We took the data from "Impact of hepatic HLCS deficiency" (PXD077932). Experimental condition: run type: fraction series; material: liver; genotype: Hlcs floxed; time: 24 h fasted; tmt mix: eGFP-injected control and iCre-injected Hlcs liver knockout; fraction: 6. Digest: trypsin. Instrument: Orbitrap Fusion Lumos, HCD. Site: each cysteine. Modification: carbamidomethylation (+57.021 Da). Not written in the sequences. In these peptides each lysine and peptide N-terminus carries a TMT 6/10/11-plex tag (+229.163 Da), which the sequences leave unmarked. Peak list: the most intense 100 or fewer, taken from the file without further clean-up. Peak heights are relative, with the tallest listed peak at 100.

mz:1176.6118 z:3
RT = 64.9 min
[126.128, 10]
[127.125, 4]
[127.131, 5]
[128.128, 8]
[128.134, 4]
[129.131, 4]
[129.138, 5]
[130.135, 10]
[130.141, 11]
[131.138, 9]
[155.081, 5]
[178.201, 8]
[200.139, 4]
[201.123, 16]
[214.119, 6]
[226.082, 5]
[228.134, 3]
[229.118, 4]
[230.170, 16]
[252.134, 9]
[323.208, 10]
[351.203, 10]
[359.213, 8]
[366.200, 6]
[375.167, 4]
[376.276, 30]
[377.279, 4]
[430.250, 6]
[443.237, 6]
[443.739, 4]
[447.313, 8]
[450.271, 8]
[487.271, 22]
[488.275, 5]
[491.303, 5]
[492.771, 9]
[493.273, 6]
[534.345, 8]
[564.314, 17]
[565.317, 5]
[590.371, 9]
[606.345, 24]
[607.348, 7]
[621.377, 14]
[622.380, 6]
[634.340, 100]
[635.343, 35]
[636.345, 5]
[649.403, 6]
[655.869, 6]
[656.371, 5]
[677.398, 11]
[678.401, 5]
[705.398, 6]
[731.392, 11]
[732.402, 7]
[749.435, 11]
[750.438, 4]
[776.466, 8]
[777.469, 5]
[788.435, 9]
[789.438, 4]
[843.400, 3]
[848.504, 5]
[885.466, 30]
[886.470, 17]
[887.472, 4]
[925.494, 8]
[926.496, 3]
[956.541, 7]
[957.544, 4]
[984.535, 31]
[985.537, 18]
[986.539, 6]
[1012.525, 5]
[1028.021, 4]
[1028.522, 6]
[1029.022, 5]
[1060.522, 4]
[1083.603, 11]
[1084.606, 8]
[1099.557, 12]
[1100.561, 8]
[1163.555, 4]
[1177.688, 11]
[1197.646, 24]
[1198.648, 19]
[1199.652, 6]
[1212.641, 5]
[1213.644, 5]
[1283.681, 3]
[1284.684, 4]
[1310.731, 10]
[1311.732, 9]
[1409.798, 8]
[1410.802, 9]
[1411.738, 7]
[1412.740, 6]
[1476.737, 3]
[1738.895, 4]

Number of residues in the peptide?
Residue count: 31.

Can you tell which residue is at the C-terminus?
Residue: lysine (K).

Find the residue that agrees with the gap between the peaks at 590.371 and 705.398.
The two peaks differ by 115.027; this matches aspartate (D), residue mass 115.027.

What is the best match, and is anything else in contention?
EAGFPPGVVNIVPGYGPTAGAAISSHM[Oxidation]DVDK (99%)

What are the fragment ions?
126.128,tag reporter
127.125,tag reporter
127.131,tag reporter
128.128,tag reporter
128.134,tag reporter
129.131,tag reporter
129.138,tag reporter
130.135,tag reporter
130.141,tag reporter
131.138,tag reporter
155.081,int. PG
200.139,int. NI-CO
201.123,int. IS
214.119,int. VN
228.134,int. NI
230.170,tag ion
252.134,int. PPG
351.203,int. PPGV
359.213,b1
375.167,int. PGYG
376.276,y1
377.279,y1 isotope
430.250,b2
450.271,int. PPGVV
487.271,b3
488.275,b3 isotope
491.303,y2
564.314,int. PPGVVN
565.317,int. PPGVVN isotope
590.371,y3
606.345,a4
607.348,a4 isotope
634.340,b4
635.343,b4 isotope
636.345,b4 2nd isotope
705.398,y4
731.392,b5
788.435,y5-CH4SO
789.438,y5-CH4SO isotope
885.466,b7
886.470,b7 isotope
887.472,b7 2nd isotope
925.494,y6-CH4SO
926.496,y6-CH4SO isotope
956.541,a8
957.544,a8 isotope
984.535,b8
985.537,b8 isotope
986.539,b8 2nd isotope
1012.525,y7-CH4SO
1083.603,b9
1084.606,b9 isotope
1099.557,y8-CH4SO
1100.561,y8-CH4SO isotope
1163.555,y8
1197.646,b10
1198.648,b10 isotope
1199.652,b10 2nd isotope
1212.641,y9-CH4SO
1213.644,y9-CH4SO isotope
1283.681,y10-CH4SO
1284.684,y10-CH4SO isotope
1310.731,b11
1311.732,b11 isotope
1409.798,b12
1410.802,b12 isotope
1411.738,y12-CH4SO
1412.740,y12-CH4SO isotope

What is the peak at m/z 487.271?
For m/z 487.271, the assignment is b3: the first 3 residues (EAG), charge 1+.

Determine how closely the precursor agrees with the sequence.
Error -1.0 ppm vs. calculated m/z 1176.6130.

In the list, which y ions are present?
y1, y2, y3, y4 and y8.